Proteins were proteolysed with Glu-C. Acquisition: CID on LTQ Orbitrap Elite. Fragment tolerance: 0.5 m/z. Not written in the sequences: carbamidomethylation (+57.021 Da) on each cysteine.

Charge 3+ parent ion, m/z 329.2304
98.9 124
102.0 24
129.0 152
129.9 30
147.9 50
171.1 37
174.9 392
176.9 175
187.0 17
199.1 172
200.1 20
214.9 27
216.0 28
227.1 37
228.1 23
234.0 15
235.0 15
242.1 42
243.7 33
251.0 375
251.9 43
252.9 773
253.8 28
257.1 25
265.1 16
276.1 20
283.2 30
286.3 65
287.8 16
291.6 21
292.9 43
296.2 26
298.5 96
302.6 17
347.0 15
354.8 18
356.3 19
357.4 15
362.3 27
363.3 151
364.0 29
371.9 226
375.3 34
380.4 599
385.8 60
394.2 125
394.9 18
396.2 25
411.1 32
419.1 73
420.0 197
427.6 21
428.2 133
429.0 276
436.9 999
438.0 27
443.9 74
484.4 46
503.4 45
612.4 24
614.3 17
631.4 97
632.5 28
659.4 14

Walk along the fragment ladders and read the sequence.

Since the precursor at m/z 329.2304 has charge 3+, its neutral mass is 984.669 Da.

y ions: C-terminus first, starting mass water plus a proton (19.018):
y1 147.9: +128.9 = E
y2 276.1: +128.2 = K/Q
y3 375.3: +99.2 = V
y4 503.4: +128.1 = K/Q
y5 631.4: +128.0 = K/Q
From the last y ion to the whole peptide (MH+): 354.3 = an unassigned stretch

Partial sequence: <gap 354.3>(K/Q)(K/Q)V(K/Q)E.

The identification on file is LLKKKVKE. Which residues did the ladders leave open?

LLK weighs 354.263, for the gap of 354.3.
Calculated mass 984.670 Da; observed 984.669 Da.

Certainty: confident
Peak assignments: 147.9 (y1) | 276.1 (y2) | 375.3 (y3) | 503.4 (y4) | 631.4 (y5) | 380.4 (y6^2) | 436.9 (y7^2) | 227.1 (b2) | 420.0 (b7^2) | 199.1 (a2) | 632.5 (y5+i)